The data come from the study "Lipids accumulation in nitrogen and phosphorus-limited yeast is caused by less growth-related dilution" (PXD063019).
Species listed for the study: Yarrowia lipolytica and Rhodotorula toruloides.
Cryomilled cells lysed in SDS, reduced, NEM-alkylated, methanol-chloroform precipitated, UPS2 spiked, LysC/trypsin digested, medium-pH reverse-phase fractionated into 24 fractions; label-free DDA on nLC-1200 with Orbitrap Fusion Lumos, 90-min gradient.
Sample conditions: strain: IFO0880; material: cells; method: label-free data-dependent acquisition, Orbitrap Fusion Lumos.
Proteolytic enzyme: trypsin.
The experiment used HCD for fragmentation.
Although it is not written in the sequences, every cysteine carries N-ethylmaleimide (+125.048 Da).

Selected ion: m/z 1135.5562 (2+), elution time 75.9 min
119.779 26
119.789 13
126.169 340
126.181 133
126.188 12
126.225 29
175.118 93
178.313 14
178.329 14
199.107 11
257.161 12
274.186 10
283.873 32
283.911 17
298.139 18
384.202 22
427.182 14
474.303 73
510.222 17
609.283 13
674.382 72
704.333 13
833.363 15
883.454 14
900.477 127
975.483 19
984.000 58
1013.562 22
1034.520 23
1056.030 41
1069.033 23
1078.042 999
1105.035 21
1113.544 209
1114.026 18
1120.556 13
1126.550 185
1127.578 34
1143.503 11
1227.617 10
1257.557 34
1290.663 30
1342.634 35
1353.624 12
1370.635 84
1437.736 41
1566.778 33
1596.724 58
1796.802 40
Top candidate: DSTPFREFYNIPEAETVVR
Reliability: 99%
PTMs: none; Theoretical neutral mass: 2269.1015 Da; Precursor error: -1.6 ppm; Share of listed intensity explained: 67%; Neutral mass: 2269.098 Da; Residues whose order the peaks leave open: P4-R6, P12-E13, A14-E15, T16-V17
Peak identities: 175.118 = y(1), 199.107 = internal TP, 257.161 = y(2)-NH3, 274.186 = y(2), 298.139 = internal PEA, 427.182 = internal PEAE, 474.303 = y(4), 674.382 = y(6), 704.333 = b(6), 883.454 = y(8)-NH3, 900.477 = y(8), 975.483 = y(16)-NH3++, 984.000 = y(16)++, 1013.562 = y(9), 1034.520 = y(17)++, 1069.033 = y(18)-H2O++, 1078.042 = y(18)++, 1126.550 = precursor-H2O++, 1143.503 = b(9), 1257.557 = b(10), 1290.663 = y(11), 1342.634 = a(11), 1353.624 = b(11)-NH3, 1370.635 = b(11), 1437.736 = y(12), 1566.778 = y(13), 1596.724 = b(13), 1796.802 = b(15)